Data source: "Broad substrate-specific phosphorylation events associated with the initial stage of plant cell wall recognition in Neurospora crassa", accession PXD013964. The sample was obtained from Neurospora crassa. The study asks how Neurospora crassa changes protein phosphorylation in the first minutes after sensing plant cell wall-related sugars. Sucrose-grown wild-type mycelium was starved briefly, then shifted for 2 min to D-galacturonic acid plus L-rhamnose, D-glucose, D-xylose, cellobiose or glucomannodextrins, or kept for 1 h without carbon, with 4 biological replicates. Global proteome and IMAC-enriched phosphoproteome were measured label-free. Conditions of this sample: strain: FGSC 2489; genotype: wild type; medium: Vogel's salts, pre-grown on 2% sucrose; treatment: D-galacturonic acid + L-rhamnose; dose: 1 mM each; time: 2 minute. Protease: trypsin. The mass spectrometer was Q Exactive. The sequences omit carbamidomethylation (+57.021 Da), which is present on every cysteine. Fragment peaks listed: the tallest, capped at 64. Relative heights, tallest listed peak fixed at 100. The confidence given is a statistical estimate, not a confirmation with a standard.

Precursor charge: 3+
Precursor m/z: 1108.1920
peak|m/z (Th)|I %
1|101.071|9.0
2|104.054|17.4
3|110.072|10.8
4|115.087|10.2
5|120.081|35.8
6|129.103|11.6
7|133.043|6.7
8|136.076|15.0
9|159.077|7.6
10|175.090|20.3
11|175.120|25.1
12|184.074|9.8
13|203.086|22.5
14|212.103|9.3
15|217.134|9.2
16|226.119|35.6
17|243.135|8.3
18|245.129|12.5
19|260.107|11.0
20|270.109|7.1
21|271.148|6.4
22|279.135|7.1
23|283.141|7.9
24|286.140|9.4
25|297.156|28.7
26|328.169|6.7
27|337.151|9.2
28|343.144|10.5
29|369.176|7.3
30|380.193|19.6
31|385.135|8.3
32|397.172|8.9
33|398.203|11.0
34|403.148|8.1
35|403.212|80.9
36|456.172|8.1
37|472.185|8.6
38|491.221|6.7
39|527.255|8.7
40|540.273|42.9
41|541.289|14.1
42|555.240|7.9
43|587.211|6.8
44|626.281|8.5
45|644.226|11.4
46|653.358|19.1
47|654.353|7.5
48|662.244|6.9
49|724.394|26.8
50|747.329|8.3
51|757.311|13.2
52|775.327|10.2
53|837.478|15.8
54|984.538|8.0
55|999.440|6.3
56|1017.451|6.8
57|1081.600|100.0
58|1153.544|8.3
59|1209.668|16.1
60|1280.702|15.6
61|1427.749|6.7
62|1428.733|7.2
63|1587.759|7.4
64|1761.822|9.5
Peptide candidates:
1. MAGTEDGILEPQATFSSCFAQPFLALHPMR 0.99
Explained intensity: 77% | Bonds covered: 17 of 29 | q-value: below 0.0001 | Source protein: Phosphoenolpyruvate carboxykinase (ATP) (acu-6, Q7RVS9) | Taxon: Neurospora crassa | Residues the ladder does not order: M1-A2, T4-G7, L9-E10, P11-F15, S16-C18, P28-M29
Identified fragments: 101.07 = imm(Q), 104.05 = imm(M), 110.07 = imm(H), 120.08 = imm(F), 133.04 = imm(C(cam)), 159.08 = internal GT, 175.09 = a(2), 175.12 = y(1), 203.09 = b(2), 217.13 = internal PF-CO, 226.12 = internal PQ, 243.14 = internal LE, 245.13 = internal PF, 260.11 = b(3), 286.14 = internal DGI, 297.16 = internal PQA, 343.14 = b(4)-H2O, 398.20 = internal PQAT, 403.15 = internal GTED, 403.21 = y(3), 472.19 = b(5)-H2O, 540.27 = y(4), 587.21 = b(6)-H2O, 644.23 = b(7)-H2O, 653.36 = y(5), 662.24 = b(7), 724.39 = y(6), 757.31 = b(8)-H2O, 775.33 = b(8), 837.48 = y(7), 984.54 = y(8), 999.44 = b(10)-H2O, 1017.45 = b(10), 1081.60 = y(9), 1153.54 = y(20)^2, 1209.67 = y(10), 1280.70 = y(11), 1427.75 = y(12), 1587.76 = y(29)-NH3^2, 1761.82 = y(15)